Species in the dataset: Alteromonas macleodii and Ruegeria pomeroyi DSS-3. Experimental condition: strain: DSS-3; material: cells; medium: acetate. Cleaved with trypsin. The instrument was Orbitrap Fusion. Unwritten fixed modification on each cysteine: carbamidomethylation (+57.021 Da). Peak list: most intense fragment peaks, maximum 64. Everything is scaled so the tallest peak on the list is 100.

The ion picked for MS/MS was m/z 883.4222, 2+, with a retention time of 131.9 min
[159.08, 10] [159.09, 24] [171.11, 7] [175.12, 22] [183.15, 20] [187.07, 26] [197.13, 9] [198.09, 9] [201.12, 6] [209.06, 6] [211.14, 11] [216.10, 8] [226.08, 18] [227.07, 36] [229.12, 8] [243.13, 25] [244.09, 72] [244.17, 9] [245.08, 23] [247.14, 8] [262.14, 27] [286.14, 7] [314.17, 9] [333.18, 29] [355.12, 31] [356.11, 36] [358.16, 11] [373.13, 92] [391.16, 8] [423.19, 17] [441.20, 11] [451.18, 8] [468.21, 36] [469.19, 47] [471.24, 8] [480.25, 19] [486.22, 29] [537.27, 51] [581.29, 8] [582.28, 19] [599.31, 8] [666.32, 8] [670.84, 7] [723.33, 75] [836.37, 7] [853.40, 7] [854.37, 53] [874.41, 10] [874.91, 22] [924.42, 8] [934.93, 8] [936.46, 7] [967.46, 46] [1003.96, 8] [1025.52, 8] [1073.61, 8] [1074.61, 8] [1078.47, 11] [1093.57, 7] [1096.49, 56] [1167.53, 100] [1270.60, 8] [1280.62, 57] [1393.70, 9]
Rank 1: QDELLAELMGEGFADK, probability 99%
Modified residues: none
Chemical formula: C76H120N18O28S
Mass error: +3.3 ppm
Backbone bonds with an ion: 13 of 15
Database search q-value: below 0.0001
Protein match: ferredoxin--NADP(+) reductase (SPO2637, Q5LQ59)
Residues: 178-193
Species: Ruegeria pomeroyi
Neutral mass: 1764.830 Da
Stretches of unproven order: Q1-D2, D15-K16
Matched peaks:
y2	262.14
y3	333.18
y4	480.25
y5	537.27
y6	666.32
y7	723.33
y8	854.37
y9	967.46
y10	1096.49
y11	1167.53
y12	1280.62
y13	1393.70
b2	244.09
b3	373.13
b4	486.22
b5	599.31
y8-H2O	836.37
y10-H2O	1078.47
b2-H2O	226.08
b2-NH3	227.07
b3-H2O	355.12
b3-NH3	356.11
b4-H2O	468.21
b4-NH3	469.19
b5-H2O	581.29
b5-NH3	582.28
a2	216.10
prec-H2O^2	874.41
prec-NH3^2	874.91
internal GE-CO	159.08
internal GE	187.07
internal EL	243.13
internal DE	245.08
internal LAE	314.17
internal DEL	358.16
internal GEGF	391.16
internal DELL	471.24